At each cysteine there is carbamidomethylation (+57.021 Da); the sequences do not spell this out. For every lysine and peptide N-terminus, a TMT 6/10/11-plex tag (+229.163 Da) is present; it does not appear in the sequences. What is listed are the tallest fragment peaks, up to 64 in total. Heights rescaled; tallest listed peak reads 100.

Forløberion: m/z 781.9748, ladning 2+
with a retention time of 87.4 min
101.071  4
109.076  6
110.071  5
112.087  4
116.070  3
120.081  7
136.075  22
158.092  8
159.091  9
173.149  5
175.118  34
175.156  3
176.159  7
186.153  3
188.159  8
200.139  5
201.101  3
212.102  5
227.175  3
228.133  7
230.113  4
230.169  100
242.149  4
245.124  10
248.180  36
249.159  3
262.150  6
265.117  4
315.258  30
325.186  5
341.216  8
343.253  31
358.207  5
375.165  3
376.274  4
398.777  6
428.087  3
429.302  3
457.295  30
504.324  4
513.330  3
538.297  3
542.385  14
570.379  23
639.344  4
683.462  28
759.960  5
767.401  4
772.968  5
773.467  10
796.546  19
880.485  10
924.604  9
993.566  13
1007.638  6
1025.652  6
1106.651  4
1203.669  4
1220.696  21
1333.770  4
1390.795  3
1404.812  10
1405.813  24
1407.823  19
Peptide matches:
#1 INILLQTYISR	0.99
Theoretical neutral mass: 1561.9395 Da | Error: -2.8 ppm | Backbone bonds with an ion: 9 of 10 | Protein: Activating signal cointegrator 1 complex subunit 3 (Ascc3, E9PZJ8) | Protein's organism: Mus musculus | Observed mass: 1561.935 Da | Order taken from the database: Y8-I9
Fragment annotation:
101.071: immonium Q
112.087: immonium R-NH3
136.075: immonium Y
158.092: y1-NH3
175.118: y1
200.139: int. NI-CO
212.102: int. QT-H2O
227.175: int. IL
228.133: int. NI
230.113: int. QT
230.169: intact tag
242.149: int. LQ
245.124: y2-NH3
262.150: y2
265.117: int. TY
315.258: a1
341.216: int. NIL
343.253: b1
358.207: y3-NH3
429.302: a2
457.295: b2
538.297: y4
542.385: a3
570.379: b3
639.344: y5
683.462: b4
767.401: y6
772.968: p-H2O(2+)
773.467: p-NH3(2+)
796.546: b5
880.485: y7
924.604: b6
993.566: y8
1007.638: b7-H2O
1025.652: b7
1106.651: y9
1203.669: y10-NH3
1220.696: y10

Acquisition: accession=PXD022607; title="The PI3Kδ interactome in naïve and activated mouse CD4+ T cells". The sample originates from Mus musculus. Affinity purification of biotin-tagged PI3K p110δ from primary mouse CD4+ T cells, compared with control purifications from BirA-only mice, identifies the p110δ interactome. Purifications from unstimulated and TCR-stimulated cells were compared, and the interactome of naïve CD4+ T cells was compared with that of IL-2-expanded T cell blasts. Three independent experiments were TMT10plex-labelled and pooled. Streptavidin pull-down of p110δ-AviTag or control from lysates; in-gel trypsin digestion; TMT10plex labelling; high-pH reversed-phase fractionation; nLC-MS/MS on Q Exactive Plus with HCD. Recorded for this sample: material: CD4+ T cell blasts; extract: streptavidin affinity purification; mixed: p110δ-AviTag vs control pull-down, unstimulated vs TCR-stimulated. The protein sample was treated with trypsin for digestion. Fragmentation: HCD; instrument: Q Exactive Plus.